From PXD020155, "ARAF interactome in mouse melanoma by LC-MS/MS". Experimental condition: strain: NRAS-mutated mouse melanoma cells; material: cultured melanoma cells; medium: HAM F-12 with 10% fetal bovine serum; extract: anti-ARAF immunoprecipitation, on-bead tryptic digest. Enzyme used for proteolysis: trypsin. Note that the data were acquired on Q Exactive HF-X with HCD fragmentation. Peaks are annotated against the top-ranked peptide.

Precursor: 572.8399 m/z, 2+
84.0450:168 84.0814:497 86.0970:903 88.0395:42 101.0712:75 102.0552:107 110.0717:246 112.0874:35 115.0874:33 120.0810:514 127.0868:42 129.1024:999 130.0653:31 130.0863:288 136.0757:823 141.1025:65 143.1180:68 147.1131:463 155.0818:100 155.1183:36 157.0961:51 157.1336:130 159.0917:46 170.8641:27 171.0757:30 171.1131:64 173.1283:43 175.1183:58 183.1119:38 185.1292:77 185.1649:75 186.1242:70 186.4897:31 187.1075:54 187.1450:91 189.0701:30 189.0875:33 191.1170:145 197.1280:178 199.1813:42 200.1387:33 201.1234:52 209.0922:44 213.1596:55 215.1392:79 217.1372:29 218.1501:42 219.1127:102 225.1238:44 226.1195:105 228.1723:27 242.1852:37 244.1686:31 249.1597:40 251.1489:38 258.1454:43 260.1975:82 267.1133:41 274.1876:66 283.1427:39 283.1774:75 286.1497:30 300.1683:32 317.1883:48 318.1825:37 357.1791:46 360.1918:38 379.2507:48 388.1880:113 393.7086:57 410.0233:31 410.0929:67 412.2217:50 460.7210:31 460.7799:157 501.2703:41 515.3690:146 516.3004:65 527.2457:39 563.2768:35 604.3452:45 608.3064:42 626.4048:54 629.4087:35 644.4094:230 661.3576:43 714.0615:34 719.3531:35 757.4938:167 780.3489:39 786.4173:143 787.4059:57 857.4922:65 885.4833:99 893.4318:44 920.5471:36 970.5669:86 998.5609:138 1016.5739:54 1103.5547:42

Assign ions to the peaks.
129.10 (y1-H2O); 86.10 (immonium L/I); 136.08 (immonium Y); 84.08 (immonium K-NH3); 147.11 (y1); 130.09 (y1-NH3); 644.41 (y5); 197.13 (a2); 84.05 (a1); 757.49 (y6); 460.78 (y7²⁺); 515.37 (y4); 786.42 (b6); 998.56 (b8); 388.19 (b3); 102.06 (immonium E); 885.48 (b7); 970.57 (a8); 260.20 (y2); 101.07 (immonium Q); 185.16 (internal VL-CO); 857.49 (a7); 393.71 (b6²⁺); 213.16 (internal VL); 626.40 (y5-H2O); 379.25 (y6²⁺); 225.12 (b2); 501.27 (b4); 360.19 (a3); 242.19 (y2-H2O); 920.55 (y7); 112.09 (immonium R-NH3); 286.15 (internal ER)

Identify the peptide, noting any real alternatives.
{"[Gln->pyro-Glu]-QLYLERVLK": 0.99}

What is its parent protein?
Actin-related protein 2 (Actr2, P61161), residues 323 to 331.

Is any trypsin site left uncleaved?
1, C-terminal to R6.